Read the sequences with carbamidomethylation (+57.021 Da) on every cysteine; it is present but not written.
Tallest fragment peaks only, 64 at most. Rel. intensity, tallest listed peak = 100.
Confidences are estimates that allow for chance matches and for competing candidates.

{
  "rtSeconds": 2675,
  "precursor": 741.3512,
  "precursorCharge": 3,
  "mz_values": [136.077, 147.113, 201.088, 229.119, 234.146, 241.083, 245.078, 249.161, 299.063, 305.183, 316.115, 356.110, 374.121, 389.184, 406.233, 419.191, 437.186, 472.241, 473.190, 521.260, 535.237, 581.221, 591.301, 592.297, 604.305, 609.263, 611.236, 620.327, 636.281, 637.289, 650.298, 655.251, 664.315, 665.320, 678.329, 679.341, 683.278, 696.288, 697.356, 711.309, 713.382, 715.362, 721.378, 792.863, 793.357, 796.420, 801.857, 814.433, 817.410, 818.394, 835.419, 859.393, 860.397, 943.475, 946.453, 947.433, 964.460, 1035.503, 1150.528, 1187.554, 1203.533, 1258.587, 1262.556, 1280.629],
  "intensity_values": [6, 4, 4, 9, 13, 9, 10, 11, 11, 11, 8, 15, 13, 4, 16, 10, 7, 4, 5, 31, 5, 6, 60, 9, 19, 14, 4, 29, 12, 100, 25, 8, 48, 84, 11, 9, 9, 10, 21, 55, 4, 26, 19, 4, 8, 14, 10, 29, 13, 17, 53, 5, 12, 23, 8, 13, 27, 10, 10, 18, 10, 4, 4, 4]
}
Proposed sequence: APSVSSSVVEEDAENTVDTASK - 99%
Chemical formula: C90H148N24O41
Calculated monoisotopic mass: 2221.0234 Da
Error: +3.8 ppm
Taxon: Homo sapiens
Annotation: 147.113 y1; 234.146 y2; 305.183 y3; 406.233 y4; 521.260 y5; 620.327 y6; 721.378 y7; 835.419 y8; 964.460 y9; 1035.503 y10; 1150.528 y11; 715.362 b8; 814.433 b9; 943.475 b10; 1187.554 b12; 1258.587 b13; 817.410 y8-H2O; 818.394 y8-NH3; 946.453 y9-H2O; 947.433 y9-NH3; 1262.556 y12-NH3; 697.356 b8-H2O; 796.420 b9-H2O; 316.115 internal EDA; 356.110 internal EED-H2O; 374.121 internal EED; 473.190 internal VEED

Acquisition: The sample originates from Homo sapiens. Fragmentation by HCD.